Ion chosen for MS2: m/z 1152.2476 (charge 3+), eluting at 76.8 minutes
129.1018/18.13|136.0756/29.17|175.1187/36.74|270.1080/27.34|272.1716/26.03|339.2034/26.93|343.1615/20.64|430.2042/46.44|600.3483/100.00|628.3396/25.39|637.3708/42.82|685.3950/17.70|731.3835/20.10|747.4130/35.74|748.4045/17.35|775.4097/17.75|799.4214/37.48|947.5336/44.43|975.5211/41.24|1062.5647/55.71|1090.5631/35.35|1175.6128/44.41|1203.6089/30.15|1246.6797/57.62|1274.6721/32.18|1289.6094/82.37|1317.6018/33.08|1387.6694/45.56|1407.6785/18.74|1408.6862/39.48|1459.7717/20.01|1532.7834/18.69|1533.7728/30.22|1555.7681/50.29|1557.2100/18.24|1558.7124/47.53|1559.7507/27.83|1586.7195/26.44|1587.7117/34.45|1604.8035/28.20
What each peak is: none
Top candidate: none found
Measured neutral mass: 3453.721 Da

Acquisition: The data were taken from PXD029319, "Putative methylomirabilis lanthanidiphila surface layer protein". Biological source: Candidatus Methylomirabilis lanthanidiphila. Sample details: material: enriched S-layer patches from bioreactor enrichment culture; medium: nitrite mineral medium with methane; extract: S-layer enrichment (SDS boiling, ultracentrifugation). The protein sample was treated with trypsin for digestion. Spectra were acquired on Q Exactive.